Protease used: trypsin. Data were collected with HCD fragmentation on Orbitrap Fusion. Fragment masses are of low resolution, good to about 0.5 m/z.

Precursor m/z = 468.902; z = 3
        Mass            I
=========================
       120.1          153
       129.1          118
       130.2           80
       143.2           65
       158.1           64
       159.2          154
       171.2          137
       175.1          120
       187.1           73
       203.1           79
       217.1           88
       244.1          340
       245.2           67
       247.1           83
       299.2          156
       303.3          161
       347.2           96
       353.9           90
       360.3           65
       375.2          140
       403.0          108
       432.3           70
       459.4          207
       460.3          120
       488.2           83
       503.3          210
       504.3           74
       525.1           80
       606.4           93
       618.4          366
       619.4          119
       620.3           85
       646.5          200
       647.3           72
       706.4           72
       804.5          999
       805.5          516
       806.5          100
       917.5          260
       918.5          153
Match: IGAN[+0.9840]MIWDAEKR [0.90]
Modified residues: deamidation on N4
Molecular formula: C61H97N17O19S
Calculated monoisotopic mass: 1403.6867 Da
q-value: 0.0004
Stretches of unproven order: A3-N4
Peak annotations: 804.5: y(6); 805.5: y(6) iso1; 618.4: y(5); 917.5: y(7); 503.3: y(4); 459.4: y(7)++; 646.5: y(11)++; 303.3: y(2); 159.2: immonium W; 918.5: y(7) iso1; 171.2: b(2); 175.1: y(1); 619.4: y(5) iso1; 403.0: y(6)++; 488.2: b(5); 525.1: y(8)++; 504.3: y(4) iso1; 432.3: y(3); 143.2: a(2); 158.1: y(1)-NH3